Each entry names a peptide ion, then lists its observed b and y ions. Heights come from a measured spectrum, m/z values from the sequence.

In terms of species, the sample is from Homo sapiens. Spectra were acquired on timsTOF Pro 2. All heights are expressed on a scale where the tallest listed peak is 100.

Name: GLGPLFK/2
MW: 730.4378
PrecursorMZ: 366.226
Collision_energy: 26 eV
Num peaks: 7
228.13 14 b3+
294.18 25 y2+
407.27 17 y3+
504.32 35 y4+
561.34 100 y5+
585.34 4 b6+
674.42 18 y6+

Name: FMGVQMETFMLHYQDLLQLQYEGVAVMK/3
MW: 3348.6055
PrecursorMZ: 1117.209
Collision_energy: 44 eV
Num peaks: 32
278.15 63 y2+
279.12 67 b2+
336.14 89 b3+
377.22 75 y3+
435.21 60 b4+
448.26 76 y4+
512.76 67 y9++
563.26 35 b5+
604.35 27 y6+
633.33 82 y11++
694.31 31 b6+
733.39 59 y7+
823.35 29 b7+
896.45 47 y8+
924.40 48 b8+
986.44 89 b16++
1018.02 100 y17++
1024.51 45 y9+
1042.99 65 b17++
1074.56 43 y18++
1107.02 81 b18++
1137.60 37 y10+
1140.08 60 y19++
1163.56 34 b19++
1227.59 18 b20++
1264.14 61 y21++
1265.66 81 y11+
1315.59 16 b11+
1373.64 73 b22++
1394.18 41 y23++
1507.74 46 y25++
1536.26 40 y26++

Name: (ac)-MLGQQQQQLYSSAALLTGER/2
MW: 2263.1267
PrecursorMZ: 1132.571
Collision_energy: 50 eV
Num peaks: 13
344.16 23 b3+
462.23 72 y4+
575.31 18 y5+
688.40 86 y6+
759.44 100 y7+
830.47 34 y8+
856.40 50 b7+
917.51 50 y9+
984.46 38 b8+
1004.54 52 y10+
1097.54 52 b9+
1167.60 33 y11+
1280.68 29 y12+

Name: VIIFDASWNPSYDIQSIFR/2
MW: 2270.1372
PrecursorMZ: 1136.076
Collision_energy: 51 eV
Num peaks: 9
326.24 72 b3+
473.31 50 b4+
522.30 79 y4+
588.34 41 b5+
659.38 19 b6+
746.41 100 b7+
763.45 41 y6+
1046.53 41 b9+
1225.62 34 y10+

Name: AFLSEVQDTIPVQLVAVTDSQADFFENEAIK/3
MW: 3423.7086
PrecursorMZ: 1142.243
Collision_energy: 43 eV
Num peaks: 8
460.28 70 y4+
703.36 79 y6+
850.43 38 y7+
1104.56 65 b10+
1183.56 69 y10+
1311.62 100 y11+
1398.65 39 y12+
1513.68 40 y13+

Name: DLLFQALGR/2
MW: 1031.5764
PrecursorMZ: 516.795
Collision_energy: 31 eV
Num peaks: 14
229.12 5 b2+
232.14 4 y2+
342.20 6 b3+
345.22 3 y3+
416.26 13 y4+
489.27 3 b4+
544.32 45 y5+
617.33 3 b5+
688.37 3 b6+
691.39 100 y6+
801.45 2 b7+
804.47 38 y7+
858.47 2 b8+
917.56 3 y8+

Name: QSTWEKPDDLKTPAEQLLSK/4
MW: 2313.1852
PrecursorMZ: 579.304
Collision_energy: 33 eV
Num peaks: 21
216.10 53 b2+
347.23 68 y3+
443.26 49 y8++
460.31 29 y4+
493.78 39 y9++
557.83 37 y10++
588.37 33 y5+
600.78 34 b10++
614.37 58 y11++
671.88 32 y12++
717.41 39 y6+
729.40 35 y13++
777.92 53 y14++
788.45 44 y7+
885.50 100 y8+
986.55 49 y9+
1114.65 36 y10+
1200.55 20 b10+
1227.73 29 y11+
1457.78 4 y13+
1554.84 12 y14+

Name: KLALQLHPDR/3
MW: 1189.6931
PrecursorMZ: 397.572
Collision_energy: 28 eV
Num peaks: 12
262.63 44 y4++
383.20 23 y6++
387.20 57 y3+
439.75 42 y7++
475.26 35 y8++
524.26 72 y4+
531.81 35 y9++
637.34 30 y5+
667.45 39 b6+
765.40 100 y6+
878.48 22 y7+
949.52 26 y8+

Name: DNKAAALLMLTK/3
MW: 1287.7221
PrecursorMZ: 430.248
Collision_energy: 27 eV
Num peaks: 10
286.15 33 b6++
303.19 65 y5++
399.23 68 b8++
466.29 34 y9++
492.29 45 y4+
587.35 67 y11++
605.37 100 y5+
684.37 79 b7+
797.45 61 b8+
928.49 62 b9+

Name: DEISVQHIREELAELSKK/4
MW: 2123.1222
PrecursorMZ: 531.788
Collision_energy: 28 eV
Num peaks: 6
245.08 62 b2+
394.75 100 y7++
675.40 38 y6+
726.91 54 y12++
917.53 24 y8+
1202.67 5 y10+